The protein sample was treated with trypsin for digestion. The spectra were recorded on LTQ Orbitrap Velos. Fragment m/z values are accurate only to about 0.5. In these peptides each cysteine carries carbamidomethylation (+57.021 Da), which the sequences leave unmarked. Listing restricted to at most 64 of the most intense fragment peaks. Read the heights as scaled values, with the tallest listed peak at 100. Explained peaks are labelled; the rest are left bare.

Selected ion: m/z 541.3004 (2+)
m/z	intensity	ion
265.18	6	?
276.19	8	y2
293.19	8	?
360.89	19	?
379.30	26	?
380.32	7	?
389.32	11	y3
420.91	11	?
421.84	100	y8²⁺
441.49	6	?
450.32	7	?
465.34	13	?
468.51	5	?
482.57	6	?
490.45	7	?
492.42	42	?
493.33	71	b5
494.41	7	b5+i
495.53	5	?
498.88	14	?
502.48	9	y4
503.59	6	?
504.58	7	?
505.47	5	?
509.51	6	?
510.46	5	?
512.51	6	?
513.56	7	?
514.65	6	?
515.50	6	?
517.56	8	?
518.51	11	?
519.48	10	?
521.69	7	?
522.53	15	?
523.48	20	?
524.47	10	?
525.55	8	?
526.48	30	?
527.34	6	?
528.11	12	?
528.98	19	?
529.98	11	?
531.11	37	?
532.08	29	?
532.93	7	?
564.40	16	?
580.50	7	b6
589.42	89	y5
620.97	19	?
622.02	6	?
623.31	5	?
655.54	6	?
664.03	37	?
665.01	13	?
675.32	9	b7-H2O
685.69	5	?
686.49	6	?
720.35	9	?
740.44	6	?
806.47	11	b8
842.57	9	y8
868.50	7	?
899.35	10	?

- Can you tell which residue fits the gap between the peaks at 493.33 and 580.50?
  The separation is 87.17, consistent with serine (S) at residue mass 87.03.

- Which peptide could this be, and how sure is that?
  [Gln->pyro-Glu]-QQPGVSIITR
P(correct): 90%

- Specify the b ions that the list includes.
  b5, b6 and b8.

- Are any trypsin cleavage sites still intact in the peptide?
  None present.

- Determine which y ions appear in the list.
  y2, y3, y4, y5 and y8.